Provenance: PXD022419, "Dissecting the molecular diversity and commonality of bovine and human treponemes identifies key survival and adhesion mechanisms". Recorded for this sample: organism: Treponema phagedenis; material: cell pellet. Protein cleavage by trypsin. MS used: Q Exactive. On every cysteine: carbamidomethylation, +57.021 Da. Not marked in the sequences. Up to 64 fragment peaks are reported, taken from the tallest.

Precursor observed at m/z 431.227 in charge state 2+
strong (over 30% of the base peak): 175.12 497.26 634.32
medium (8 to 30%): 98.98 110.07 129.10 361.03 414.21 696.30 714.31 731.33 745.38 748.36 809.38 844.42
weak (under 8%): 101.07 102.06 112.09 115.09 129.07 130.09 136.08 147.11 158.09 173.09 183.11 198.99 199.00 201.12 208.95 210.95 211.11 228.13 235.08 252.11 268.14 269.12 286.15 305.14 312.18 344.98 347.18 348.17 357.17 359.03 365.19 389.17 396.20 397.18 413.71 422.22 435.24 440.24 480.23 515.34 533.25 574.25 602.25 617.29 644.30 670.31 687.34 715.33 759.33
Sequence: LNHGQHR 0.99
Modified residues: none | Elemental formula: C35H56N16O10 | Monoisotopic mass: 860.4365 Da | Matched intensity: 59% | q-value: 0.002 | Neutral mass: 860.439 Da | Termini: one end was not made by the enzyme | Order not fixed by the main ion series: none
Peak annotations:
ion	m/z
y5	634.32
y4	497.26
y1	175.12
imm. H	110.07
y6	748.36
y6-NH3	731.33
y3	440.24
b6	687.34
b2-NH3	211.11
y2	312.18
y4-NH3	480.23
b3-NH3	348.17
b3	365.19
NH internal	252.11
imm. R-NH3	112.09
imm. Q	101.07
y1-NH3	158.09
b3-H2O	347.18
y5-NH3	617.29
b4	422.22
b2	228.13
b5-NH3	533.25
b6-NH3	670.31